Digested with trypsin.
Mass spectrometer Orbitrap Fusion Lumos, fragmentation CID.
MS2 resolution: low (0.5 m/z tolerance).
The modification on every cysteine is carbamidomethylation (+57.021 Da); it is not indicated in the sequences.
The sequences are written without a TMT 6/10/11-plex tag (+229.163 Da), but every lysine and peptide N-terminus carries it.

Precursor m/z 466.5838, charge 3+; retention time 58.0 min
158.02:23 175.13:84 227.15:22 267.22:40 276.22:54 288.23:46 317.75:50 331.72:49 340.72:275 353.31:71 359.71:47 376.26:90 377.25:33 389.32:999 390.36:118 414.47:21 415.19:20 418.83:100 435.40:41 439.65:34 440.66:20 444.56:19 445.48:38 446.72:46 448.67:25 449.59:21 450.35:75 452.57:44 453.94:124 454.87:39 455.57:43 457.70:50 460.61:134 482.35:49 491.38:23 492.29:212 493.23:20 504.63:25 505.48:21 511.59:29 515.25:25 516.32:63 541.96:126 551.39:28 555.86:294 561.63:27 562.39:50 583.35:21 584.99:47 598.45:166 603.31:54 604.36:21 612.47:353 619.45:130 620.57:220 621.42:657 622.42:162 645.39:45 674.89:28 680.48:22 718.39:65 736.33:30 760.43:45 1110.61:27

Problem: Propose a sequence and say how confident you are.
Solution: FREDEGFLR
Confidence in the match: very strong, 99%

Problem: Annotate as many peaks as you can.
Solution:
175.13: y1
288.23: y2
389.32: b4 2+
435.40: y3
453.94: b5 2+
460.61: precursor-H2O 3+
482.35: b6 2+
492.29: y4
493.23: y4 M+1
515.25: b2-H2O
516.32: b2-NH3
555.86: b7 2+
612.47: b8 2+
621.42: y5
622.42: y5 M+1
645.39: b3-NH3
736.33: y6
1110.61: b7

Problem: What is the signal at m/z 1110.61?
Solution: Identity of m/z 1110.61: b7 - the first 7 residues (FREDEGF), charge 1+.